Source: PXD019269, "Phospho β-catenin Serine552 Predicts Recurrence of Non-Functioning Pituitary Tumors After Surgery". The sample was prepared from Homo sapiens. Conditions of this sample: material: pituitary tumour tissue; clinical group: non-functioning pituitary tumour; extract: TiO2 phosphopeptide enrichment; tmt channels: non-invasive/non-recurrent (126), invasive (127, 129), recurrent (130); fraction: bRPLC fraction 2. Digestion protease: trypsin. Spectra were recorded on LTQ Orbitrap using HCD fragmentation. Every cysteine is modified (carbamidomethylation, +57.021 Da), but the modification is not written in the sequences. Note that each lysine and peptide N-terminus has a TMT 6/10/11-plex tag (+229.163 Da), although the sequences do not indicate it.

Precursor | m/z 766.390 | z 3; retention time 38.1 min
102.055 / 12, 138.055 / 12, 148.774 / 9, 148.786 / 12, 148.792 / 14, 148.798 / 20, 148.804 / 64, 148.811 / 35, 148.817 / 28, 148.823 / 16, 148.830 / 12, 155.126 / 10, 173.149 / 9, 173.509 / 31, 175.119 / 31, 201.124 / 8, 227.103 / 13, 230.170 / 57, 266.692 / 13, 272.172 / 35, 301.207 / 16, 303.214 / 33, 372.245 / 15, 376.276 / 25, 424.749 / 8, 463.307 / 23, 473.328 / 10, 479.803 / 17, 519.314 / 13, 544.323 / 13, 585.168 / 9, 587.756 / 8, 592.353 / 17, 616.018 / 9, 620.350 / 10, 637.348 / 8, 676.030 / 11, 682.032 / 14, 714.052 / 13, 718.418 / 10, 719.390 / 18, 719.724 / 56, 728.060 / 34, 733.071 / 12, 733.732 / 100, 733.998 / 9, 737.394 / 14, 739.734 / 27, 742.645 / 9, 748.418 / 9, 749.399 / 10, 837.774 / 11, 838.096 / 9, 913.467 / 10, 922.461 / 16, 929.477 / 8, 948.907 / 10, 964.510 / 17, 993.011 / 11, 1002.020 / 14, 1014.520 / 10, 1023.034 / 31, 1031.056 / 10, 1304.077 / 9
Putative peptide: IKEEEEGAEASARS(+79.97)PR, probability 0.85
Molecular formula: C87[13C]8H160N25[15N]2O36P; Calculated mass: 2296.1466 Da; Bond coverage: 5 of 15; Protein: Progesterone receptor (PGR, P06401); Residues: 387-402; Species: Homo sapiens; Measured neutral mass: 2296.148 Da; Stretches of unproven order: I1-E4, E6-E9, A10-S14
Fragment matches: imm. E 102.055; y1 175.119; whole tag 230.170; y2 272.172; b4(2+) 479.803; b5(2+) 544.323; precursor-H3PO4(3+) 733.732; b9(2+) 737.394; b14-H3PO4(2+) 964.510